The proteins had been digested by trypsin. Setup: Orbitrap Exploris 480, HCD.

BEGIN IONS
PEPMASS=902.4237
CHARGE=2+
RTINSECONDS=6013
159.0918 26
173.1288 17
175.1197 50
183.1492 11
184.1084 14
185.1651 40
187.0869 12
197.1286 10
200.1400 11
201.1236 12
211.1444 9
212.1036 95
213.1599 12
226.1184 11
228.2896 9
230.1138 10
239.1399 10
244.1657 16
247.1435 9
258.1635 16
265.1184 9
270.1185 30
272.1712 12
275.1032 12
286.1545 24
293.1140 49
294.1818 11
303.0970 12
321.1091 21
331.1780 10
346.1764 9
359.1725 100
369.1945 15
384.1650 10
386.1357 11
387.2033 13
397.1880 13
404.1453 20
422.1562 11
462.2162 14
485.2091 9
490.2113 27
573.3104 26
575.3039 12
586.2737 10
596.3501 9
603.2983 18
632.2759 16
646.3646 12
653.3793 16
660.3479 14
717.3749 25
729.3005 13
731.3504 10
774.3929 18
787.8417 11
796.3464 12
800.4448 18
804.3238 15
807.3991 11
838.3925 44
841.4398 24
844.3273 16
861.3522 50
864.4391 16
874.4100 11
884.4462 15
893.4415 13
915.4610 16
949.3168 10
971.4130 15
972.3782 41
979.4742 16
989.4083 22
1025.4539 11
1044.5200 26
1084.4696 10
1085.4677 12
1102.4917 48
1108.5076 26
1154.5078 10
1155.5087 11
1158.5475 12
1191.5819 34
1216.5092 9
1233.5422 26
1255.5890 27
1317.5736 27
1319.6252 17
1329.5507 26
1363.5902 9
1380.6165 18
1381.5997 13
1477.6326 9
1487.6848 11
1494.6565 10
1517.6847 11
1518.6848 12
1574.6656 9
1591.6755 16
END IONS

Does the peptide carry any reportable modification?
No, none to report.

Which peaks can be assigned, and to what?
270.12 (y2), 384.17 (y3), 485.21 (y4), 632.28 (y5), 804.32 (y7), 861.35 (y8), 989.41 (y9), 1102.49 (y10), 1233.54 (y11), 1380.62 (y12), 1494.66 (y13), 1591.68 (y14), 796.35 (y14(2+)), 213.16 (b2), 1319.63 (b12), 729.30 (y6-18), 844.33 (y8-17), 971.41 (y9-18), 972.38 (y9-17), 1084.47 (y10-18), 1085.47 (y10-17), 1216.51 (y11-17), 1363.59 (y12-17), 1477.63 (y13-17), 1574.67 (y14-17), 787.84 (y14-17(2+)), 1517.68 (b14-17), 185.17 (a2), 359.17 (int PNF), 490.21 (int PNFM), 603.30 (int PNFML), 731.35 (int PNFMLQ), 1518.68 (b14-17 M+1)

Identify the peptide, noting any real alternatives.
VIPNFMLQGGDFTNHN
Match confidence: 90%

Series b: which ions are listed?
b2 and b12.

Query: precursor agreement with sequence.
That is an error of -4.5 ppm, since the calculated m/z is 902.4278.

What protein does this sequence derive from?
Peptidyl-prolyl cis-trans isomerase (692737, Q56C53), residues 56 to 71 (shared; other genes: 1).

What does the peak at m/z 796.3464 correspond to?
The peak at m/z 796.3464 belongs to y14(2+), i.e. the last 14 residues (PNFMLQGGDFTNHN), charge 2+.